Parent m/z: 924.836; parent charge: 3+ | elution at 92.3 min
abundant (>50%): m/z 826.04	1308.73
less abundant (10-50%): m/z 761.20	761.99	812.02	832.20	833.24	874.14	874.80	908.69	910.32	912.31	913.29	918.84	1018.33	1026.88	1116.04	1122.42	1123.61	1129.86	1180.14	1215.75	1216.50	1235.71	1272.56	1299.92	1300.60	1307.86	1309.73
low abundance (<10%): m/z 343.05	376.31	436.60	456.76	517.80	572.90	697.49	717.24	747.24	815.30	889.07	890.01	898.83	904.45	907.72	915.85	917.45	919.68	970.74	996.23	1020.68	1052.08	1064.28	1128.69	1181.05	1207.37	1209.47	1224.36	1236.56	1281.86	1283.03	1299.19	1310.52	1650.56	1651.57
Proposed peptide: [TMT6plex]-LAQQYYLVYQEPIPTAQLVQR with a sodium ion in place of a proton (+21.982 Da) (unlocalised)
Confidence in the match: 0.90
Other candidates: nothing close
Precursor neutral mass: 2771.486 Da
Fragment matches: y8 912.31, y8^2+ 456.76, y10 1122.42, y14^2+ 832.20, y15^2+ 889.07, y17^2+ 1052.08, y18^2+ 1116.04, y19^2+ 1180.14, y20^2+ 1215.75, b1 343.05, b11^2+ 826.04, b12^2+ 874.80, b17^2+ 1129.86, b19^2+ 1235.71, b20^2+ 1299.92, y6-17 697.49, y16^2+ or b14-18^2+ 970.74, p-18^3+ 918.84, y8 isotope 913.29, y10 isotope 1123.61

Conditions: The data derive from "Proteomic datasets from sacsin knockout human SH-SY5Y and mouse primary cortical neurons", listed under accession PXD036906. The sample was obtained from Mus musculus. Peptides were generated by digestion with trypsin. Fragment ions were generated by CID. The fragment scans are low resolution (about ±0.5 m/z).